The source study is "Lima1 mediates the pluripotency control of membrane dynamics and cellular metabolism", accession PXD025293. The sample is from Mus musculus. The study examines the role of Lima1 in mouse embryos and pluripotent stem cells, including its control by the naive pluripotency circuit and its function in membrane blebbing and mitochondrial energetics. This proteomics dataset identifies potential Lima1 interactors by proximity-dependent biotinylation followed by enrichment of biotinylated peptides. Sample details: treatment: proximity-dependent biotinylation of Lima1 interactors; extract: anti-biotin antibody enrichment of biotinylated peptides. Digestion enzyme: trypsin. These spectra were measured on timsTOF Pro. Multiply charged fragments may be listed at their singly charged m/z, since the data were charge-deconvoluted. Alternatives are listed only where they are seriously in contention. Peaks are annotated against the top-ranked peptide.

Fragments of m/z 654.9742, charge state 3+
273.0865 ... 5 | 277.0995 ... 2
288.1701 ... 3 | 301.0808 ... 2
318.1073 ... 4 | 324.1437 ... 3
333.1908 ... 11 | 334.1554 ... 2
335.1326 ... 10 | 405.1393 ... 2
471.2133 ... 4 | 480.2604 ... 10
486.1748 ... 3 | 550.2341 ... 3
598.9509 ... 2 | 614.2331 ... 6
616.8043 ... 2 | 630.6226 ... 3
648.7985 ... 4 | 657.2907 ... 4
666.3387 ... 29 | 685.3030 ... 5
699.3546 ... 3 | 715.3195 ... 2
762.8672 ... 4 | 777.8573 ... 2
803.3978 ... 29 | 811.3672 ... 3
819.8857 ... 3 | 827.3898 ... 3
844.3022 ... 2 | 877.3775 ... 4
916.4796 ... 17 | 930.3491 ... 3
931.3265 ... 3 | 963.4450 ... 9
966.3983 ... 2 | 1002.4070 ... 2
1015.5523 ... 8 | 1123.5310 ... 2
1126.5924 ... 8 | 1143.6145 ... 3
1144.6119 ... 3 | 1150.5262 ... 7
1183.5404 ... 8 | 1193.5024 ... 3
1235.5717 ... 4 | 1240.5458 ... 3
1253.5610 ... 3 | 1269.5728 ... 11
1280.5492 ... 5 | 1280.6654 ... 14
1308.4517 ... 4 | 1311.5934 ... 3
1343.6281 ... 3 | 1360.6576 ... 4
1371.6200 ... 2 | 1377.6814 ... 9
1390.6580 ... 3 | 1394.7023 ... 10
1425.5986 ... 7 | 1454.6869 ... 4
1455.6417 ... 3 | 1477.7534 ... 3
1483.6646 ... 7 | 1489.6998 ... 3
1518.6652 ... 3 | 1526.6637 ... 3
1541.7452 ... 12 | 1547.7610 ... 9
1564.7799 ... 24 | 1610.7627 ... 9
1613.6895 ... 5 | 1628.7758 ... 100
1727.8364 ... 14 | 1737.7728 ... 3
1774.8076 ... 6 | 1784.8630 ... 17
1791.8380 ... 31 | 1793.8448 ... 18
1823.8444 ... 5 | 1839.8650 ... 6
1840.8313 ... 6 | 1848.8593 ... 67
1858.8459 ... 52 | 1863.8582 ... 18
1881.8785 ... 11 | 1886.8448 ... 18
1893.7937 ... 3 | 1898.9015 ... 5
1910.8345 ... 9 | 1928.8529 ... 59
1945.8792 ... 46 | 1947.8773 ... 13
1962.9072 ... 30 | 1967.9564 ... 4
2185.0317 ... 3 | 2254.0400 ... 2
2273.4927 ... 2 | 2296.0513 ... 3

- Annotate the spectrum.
  y12 = 1628.7758, y14 = 1848.8593, y13 = 1791.8380, prec = 1962.9072, y4 = 666.3387, y5 = 803.3978, y12-64 = 1564.7799, y14-64 = 1784.8630, y6 = 916.4796, y9 = 1280.6654, y13-64 = 1727.8364, y11 = 1541.7452, y2 = 333.1908, y3 = 480.2604, b3 = 335.1326, y10 = 1394.7023, y12-18 = 1610.7627, y10-17 = 1377.6814, y7 = 1015.5523, y8-17 = 1126.5924, b12 = 1483.6646, y13-17 = 1774.8076, b13-17 = 1613.6895, b11-17 = 1280.5492, HWF internal = 471.2133, y11-17^2 = 762.8672, HWFW internal = 657.2907, b3-17 = 318.1073, y11-64 = 1477.7534, HW internal = 324.1437, b8-17 = 931.3265, y8 isotope = 1144.6119, y8 = 1143.6145, b8-18 = 930.3491, SM(ox)NH internal = 486.1748, WF internal = 334.1554, b4-17 = 405.1393

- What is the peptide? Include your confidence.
  NGYSM(ox)NHQVIHWFWK
Match confidence: 0.99

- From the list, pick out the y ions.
  y2, y3, y4, y5, y6, y7, y8, y9, y10, y11, y12, y13 and y14.

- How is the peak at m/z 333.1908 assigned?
  m/z 333.1908: y2, the last 2 residues (WK), charge 1+.